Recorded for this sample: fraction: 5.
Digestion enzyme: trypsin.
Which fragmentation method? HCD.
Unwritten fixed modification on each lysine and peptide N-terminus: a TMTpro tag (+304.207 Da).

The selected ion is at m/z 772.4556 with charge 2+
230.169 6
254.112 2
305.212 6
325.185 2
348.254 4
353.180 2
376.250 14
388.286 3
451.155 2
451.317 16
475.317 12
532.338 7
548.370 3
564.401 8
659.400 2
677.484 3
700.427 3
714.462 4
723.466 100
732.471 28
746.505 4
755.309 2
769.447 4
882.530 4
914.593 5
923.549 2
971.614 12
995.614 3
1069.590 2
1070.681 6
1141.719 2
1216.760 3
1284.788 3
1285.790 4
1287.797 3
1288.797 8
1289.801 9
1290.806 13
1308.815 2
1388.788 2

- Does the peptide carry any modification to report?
  Yes. What should be reported: phosphorylation on S6.

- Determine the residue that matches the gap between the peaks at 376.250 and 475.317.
  Spacing 99.067 -> valine (V), residue mass 99.068.

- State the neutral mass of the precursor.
  (m/z − 1.00728) × 2 = 1542.897 Da.

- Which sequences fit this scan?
  AVGPAS[Phospho]ILK
Confidence: confident

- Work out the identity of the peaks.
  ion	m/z
whole tag	305.212
internal VGPA	325.185
a1	348.254
b1	376.250
y1	451.317
b2	475.317
b3	532.338
y2	564.401
y3	677.484
b5	700.427
precursor-H3PO4++	723.466
y4-H3PO4	746.505
b6-H3PO4	769.447
b7-H3PO4	882.530
y6-H3PO4	914.593
y7-H3PO4	971.614
b8-H3PO4	995.614
y7	1069.590
y8-H3PO4	1070.681

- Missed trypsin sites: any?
  No site was missed.

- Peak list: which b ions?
  b1, b2, b3 and b5.